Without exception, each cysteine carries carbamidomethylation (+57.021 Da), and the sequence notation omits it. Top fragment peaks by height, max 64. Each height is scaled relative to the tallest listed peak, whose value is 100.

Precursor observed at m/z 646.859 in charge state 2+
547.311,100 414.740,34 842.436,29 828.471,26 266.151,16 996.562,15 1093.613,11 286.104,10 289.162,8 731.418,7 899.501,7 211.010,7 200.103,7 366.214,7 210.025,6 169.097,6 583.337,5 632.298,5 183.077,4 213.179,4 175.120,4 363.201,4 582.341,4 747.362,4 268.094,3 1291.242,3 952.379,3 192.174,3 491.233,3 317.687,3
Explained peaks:
169.097 int PA
175.120 y1
183.077 b2-NH3
200.103 b2
266.151 int PPA
317.687 y6^2+
363.201 int PPAP
366.214 y7^2+
414.740 y8^2+
547.311 y11^2+
731.418 y7
828.471 y8
899.501 y9
996.562 y10
1093.613 y11
Top candidate: AQPPAPPPPAPPR - near certain
PTMs: none; Chemical formula: C60H93N17O15; Calculated mass: 1291.7037 Da; Explained intensity: 72%; Bond coverage: 7 of 12; Protein: Family with sequence similarity 171, member A2 (Fam171a2, D3ZT47); Position in protein: 707-719; Taxon: Rattus norvegicus; Order not shown by the fragments: A1-Q2, P8-P12

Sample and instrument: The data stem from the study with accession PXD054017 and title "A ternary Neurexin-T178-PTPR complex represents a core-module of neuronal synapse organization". Species listed for the study: Mus musculus and Rattus norvegicus. Proteolytic enzyme: trypsin.